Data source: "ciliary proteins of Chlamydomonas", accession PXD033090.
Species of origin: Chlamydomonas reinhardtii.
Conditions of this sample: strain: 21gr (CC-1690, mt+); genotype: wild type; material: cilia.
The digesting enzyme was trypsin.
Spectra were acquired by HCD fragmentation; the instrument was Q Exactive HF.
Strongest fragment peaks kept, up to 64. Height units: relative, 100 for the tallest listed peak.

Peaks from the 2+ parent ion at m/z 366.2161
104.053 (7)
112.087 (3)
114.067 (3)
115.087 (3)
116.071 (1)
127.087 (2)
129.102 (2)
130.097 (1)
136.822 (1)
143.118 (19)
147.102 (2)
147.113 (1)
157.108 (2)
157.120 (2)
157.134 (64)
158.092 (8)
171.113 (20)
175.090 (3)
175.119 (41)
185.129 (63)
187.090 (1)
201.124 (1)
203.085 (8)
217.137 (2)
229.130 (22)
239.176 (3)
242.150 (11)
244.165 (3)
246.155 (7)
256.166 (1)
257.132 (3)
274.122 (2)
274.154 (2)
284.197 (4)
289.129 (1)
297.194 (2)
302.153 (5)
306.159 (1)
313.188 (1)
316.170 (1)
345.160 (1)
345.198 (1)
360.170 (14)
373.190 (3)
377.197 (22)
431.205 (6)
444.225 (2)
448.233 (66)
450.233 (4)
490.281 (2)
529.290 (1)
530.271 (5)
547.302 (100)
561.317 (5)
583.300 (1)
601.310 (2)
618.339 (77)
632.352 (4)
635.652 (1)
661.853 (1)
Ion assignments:
imm(M) 104.053
imm(R-NH3) 112.087
int. AV-CO 143.118
y1-H2O 157.108
a2 157.134
y1-NH3 158.092
int. AV 171.113
int. AM-CO 175.090
y1 175.119
b2 185.129
int. AM 203.085
y2-NH3 229.130
int. AVA 242.150
y2 246.155
int. AMA 274.122
y5++ 274.154
b3 284.197
int. VAM 302.153
y3-NH3 360.170
int. AVAM 373.190
y3 377.197
y4-NH3 431.205
y4 448.233
y5-NH3 530.271
y5 547.302
y6-NH3 601.310
y6 618.339
ID: IAVAMAR
Match probability: 0.99
Molecular formula: C31H58N10O8S
Monoisotopic mass: 730.4160 Da
Precursor mass error: +2.3 ppm
Taxon: Chlamydomonas reinhardtii
Precursor neutral mass: 730.418 Da